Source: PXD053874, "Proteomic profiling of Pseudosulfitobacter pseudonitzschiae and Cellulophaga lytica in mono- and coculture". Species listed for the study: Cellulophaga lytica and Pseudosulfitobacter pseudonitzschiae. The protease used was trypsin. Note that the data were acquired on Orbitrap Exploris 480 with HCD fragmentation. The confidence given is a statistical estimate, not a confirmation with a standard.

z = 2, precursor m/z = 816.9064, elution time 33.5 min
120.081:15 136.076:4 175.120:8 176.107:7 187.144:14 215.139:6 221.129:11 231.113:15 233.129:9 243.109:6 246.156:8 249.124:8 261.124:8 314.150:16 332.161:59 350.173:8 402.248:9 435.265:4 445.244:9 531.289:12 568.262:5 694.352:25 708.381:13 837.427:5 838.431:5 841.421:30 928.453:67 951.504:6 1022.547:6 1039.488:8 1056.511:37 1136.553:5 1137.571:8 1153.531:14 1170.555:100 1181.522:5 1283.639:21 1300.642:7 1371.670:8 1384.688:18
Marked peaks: y1+ at 175.120 | y3+ at 402.248 | y4+ at 531.289 | y5+ at 694.352 | y6+ at 841.421 | y7+ at 928.453 | y8+ at 1056.511 | y9+ at 1170.555 | y10+ at 1283.639 | y11+ at 1384.688 | b2+ at 249.124 | b3+ at 350.173 | y8-NH3+ at 1039.488 | y9-NH3+ at 1153.531 | b2-H2O+ at 231.113 | b3-H2O+ at 332.161 | b4-H2O+ at 445.244 | a2+ at 221.129 | int(TI-CO) at 187.144 | int(TI) at 215.139 | int(NQ) at 243.109 | imm. F at 120.081 | imm. Y at 136.076
Proposed sequence: FTTINQSFYENLR, probability 99%
Modified residues: none; Molecular formula: C74H109N19O23; Backbone bonds with an ion: 10 of 12; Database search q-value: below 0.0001; Source protein: Tetratricopeptide TPR_1 repeat-containing protein (Celly_2492, F0RI28); Protein positions: 468-480; Taxon: Cellulophaga lytica; Order not shown by the fragments: F1-T2, N11-L12